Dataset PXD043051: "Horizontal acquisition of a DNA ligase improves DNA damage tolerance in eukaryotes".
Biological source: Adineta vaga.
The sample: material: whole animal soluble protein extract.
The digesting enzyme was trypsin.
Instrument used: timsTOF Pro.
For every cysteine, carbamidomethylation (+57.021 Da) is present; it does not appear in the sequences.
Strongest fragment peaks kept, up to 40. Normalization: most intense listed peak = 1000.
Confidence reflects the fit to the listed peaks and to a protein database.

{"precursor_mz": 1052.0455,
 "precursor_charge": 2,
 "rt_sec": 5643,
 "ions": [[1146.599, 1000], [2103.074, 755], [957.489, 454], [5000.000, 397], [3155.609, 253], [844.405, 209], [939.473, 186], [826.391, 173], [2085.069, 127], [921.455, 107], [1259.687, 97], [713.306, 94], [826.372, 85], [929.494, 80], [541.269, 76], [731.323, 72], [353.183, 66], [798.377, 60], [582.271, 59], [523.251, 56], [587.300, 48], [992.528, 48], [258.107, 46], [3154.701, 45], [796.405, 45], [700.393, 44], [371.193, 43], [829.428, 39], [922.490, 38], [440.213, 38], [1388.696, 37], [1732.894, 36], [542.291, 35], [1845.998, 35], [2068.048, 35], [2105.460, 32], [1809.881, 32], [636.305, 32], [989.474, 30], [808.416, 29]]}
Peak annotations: 582.271 [y4+] | 796.405 [y6+] | 992.528 [y8+] | 1146.599 [y10+] | 1259.687 [y11+] | 1732.894 [y16+] | 1845.998 [y17+] | 258.107 [b2+] | 371.193 [b3+] | 731.323 [b7+] | 844.405 [b8+] | 957.489 [b9+] | 353.183 [b3-H2O+] | 440.213 [b4-H2O+] | 713.306 [b7-H2O+] | 826.391 [b8-H2O+] | 939.473 [b9-H2O+] | 929.494 [a9+] | 2103.074 [prec+]
Interpretation: EQLSTGDLLPGPVTLMFER (high)
Mods: none
Theoretical neutral mass: 2102.0718 Da
Mass error: +2.2 ppm
Intensity explained: 68%
Cleavages seen: 8 of 18
Observed mass: 2102.076 Da
Residues whose order the peaks leave open: E1-Q2, S4-D7, P10-G11, P12-V13, T14-L15, M16-R19